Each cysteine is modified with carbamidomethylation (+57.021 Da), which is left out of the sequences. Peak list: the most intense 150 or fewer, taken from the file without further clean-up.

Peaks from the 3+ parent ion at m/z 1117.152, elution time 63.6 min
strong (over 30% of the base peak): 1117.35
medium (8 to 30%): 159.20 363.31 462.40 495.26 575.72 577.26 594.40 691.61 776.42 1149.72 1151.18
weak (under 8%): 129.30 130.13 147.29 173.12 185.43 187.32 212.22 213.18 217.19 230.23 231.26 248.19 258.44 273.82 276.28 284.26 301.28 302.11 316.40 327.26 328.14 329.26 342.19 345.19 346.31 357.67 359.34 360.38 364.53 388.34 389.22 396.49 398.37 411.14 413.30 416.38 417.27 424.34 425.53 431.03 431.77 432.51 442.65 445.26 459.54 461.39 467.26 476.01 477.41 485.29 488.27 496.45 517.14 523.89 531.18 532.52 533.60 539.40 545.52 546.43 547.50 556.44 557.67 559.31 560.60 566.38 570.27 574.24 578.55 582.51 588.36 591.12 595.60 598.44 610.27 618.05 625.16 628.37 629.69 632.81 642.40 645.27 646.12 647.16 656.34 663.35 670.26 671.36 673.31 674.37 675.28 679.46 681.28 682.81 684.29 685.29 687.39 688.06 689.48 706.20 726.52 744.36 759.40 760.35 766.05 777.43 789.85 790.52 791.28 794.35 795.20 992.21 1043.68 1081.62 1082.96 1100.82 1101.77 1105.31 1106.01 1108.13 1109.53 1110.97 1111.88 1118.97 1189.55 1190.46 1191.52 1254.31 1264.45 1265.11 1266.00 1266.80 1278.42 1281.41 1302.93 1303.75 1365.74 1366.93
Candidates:
- ASAGHAVSITQDDGGADDWETDPDFVNDVSEK selected as M+1 (70%)
- ASAGHAVSITQ[Deamidated]DDGGADDWETDPDFVNDVSEK (15%)
Deamidation and a 13C precursor both add about 1 Da.
Protein: Src substrate cortactin (Cttn, Q60598)
Position in protein: 4-35
Precursor neutral mass: 3348.434 Da (M+1 peak)
Ions assigned for the first candidate:
mz,ion
129.30,y1-H2O
147.29,y1
212.22,b3-H2O
230.23,b3
248.19,b6++
276.28,y2
363.31,y3
424.34,b5
425.53,b5 isotope
462.40,y4
495.26,b6
496.45,b6 isotope
575.72,y10++
577.26,y5
594.40,b7
595.60,b7 isotope
674.37,y6-NH3
691.61,y6
790.52,y7
1100.82,b22++
1106.01,y20++
1110.97,precursor-H2O+++
1149.72,y10
1278.42,y23++
1365.74,y12

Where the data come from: The sample comes from Mus musculus. Experimental condition: material: retina; genotype: RhoP23H/WT heterozygous; health: retinitis pigmentosa model (autosomal dominant). Protein cleavage by trypsin. Acquisition: HCD on Orbitrap Fusion Lumos. The fragment scans are low resolution (about ±0.5 m/z).